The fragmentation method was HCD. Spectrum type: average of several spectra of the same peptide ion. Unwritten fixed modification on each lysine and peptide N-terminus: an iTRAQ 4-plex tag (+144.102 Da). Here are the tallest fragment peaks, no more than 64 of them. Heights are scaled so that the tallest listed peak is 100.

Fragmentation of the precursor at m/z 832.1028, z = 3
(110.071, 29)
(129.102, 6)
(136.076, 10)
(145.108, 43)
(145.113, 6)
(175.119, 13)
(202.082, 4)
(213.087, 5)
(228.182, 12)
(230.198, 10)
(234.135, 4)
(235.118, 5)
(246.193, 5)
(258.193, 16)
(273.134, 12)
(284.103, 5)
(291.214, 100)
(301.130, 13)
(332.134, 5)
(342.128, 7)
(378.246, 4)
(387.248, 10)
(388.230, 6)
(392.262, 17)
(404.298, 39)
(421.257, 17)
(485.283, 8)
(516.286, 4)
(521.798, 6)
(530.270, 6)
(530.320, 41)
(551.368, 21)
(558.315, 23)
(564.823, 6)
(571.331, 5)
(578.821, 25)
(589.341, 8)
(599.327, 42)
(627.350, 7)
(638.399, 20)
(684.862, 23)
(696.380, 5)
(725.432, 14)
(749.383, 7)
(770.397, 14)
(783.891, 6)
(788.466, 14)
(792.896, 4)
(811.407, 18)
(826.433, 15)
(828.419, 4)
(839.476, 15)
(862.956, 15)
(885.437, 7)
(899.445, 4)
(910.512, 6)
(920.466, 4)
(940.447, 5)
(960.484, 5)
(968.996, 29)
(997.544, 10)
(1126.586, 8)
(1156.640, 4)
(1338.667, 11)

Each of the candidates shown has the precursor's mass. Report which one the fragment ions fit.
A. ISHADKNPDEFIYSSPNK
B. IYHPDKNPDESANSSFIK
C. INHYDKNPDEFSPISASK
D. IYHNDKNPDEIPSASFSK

(B)
The matched b and y ions number 4 for A, 26 for B, 3 for C and 8 for D.

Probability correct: 0.99
Fragment annotation: 291.214 = y1, 404.298 = y2, 551.368 = y3, 638.399 = y4, 725.432 = y5, 839.476 = y6, 910.512 = y7, 997.544 = y8, 1126.586 = y9, 1338.667 = y11, 862.956 = y13(2+), 920.466 = y14(2+), 968.996 = y15(2+), 258.193 = b1, 421.257 = b2, 558.315 = b3, 770.397 = b5, 521.798 = b6(2+), 1156.640 = b7, 578.821 = b7(2+), 627.350 = b8(2+), 684.862 = b9(2+), 749.383 = b10(2+), 792.896 = b11(2+), 828.419 = b12(2+), 885.437 = b13(2+), 960.484 = y15-NH3(2+), 783.891 = b11-H2O(2+), 230.198 = a1, 530.320 = a3, 826.433 = p-NH3(3+), 202.082 = int. NS, 213.087 = int. PD, 235.118 = int. HP, 273.134 = int. YH-CO, 301.130 = int. YH, 342.128 = int. PDE, 387.248 = int. KN, 388.230 = int. DK, 485.283 = int. PDK, 599.327 = int. PDKN, 696.380 = int. PDKNP, 811.407 = int. PDKNPD, 110.071 = imm. H, 136.076 = imm. Y, 145.108 = whole tag